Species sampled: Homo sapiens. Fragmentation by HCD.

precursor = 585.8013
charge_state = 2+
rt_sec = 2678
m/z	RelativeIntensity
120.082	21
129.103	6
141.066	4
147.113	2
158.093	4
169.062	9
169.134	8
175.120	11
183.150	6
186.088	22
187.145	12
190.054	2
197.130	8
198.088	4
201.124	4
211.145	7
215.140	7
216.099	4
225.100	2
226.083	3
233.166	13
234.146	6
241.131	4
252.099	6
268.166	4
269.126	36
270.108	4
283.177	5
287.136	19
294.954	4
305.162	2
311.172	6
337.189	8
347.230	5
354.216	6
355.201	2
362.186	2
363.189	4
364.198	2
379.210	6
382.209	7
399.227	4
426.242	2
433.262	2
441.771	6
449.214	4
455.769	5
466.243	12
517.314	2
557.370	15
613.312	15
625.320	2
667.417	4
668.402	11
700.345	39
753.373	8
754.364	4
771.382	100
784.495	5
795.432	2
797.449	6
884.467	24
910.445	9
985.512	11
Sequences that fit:
1. ANTIASFSGFR (confidence 0.99)
Formula: C52H79N15O16
Theoretical neutral mass: 1169.5829 Da
Mass error: +4.4 ppm
Bond coverage: 8 of 10
Organism: Homo sapiens
Order taken from the database: A1-N2, G9-F10
What each peak is: {"y1": 175.120, "y3": 379.210, "y4": 466.243, "y5": 613.312, "y6": 700.345, "y7": 771.382, "y8": 884.467, "y9": 985.512, "b2": 186.088, "b3": 287.136, "y2-NH3": 305.162, "y3-NH3": 362.186, "y4-NH3": 449.214, "y7-H2O": 753.373, "b2-NH3": 169.062, "b3-H2O": 269.126, "b3-NH3": 270.108, "b4-H2O": 382.209, "a2": 158.093, "int(TI-CO)": 187.145, "int(TI-H2O)": 197.130, "int(NT-H2O)": 198.088, "int(TI)": 215.140, "int(NT)": 216.099, "imm(F)": 120.082}